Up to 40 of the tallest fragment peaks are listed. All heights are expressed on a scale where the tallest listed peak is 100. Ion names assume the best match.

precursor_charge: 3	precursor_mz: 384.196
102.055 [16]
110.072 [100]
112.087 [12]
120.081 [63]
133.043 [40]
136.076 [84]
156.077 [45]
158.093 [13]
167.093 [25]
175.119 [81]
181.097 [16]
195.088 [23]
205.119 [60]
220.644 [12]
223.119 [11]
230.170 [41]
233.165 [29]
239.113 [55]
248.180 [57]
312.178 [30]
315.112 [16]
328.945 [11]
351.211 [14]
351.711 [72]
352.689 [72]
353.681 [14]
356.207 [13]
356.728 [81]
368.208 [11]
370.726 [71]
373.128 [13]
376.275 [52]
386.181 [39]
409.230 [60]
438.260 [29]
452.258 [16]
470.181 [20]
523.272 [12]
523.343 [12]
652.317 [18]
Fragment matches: y1 +R = 175.119 | y2 +H = 312.178 | y3 +P = 409.230 | y3++ = 205.119 | y4 +N = 523.272 | y5 +E = 652.317 | b2 +TH = 239.113 | b3 +F = 386.181 | y1-NH3 = 158.093 | imm E = 102.055 | imm H = 110.072 | imm R-NH3 = 112.087 | imm F = 120.081
Sequence: THFLENPHR
Posterior probability: 0.99
Modifications: none; Molecular formula: C51H75N17O14; Calculated monoisotopic mass: 1149.5679 Da; Share of listed intensity explained: 38%; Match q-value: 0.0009; Organism: Oceanidesulfovibrio marinus; Order taken from the database: T1-H2

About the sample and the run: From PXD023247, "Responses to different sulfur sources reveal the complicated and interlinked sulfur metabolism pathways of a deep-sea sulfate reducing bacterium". Sample organism: Oceanidesulfovibrio marinus. Sample details: run type: fraction series; strain: CS1; material: cells. The sample was digested using trypsin. These are HCD spectra acquired on Q Exactive Plus.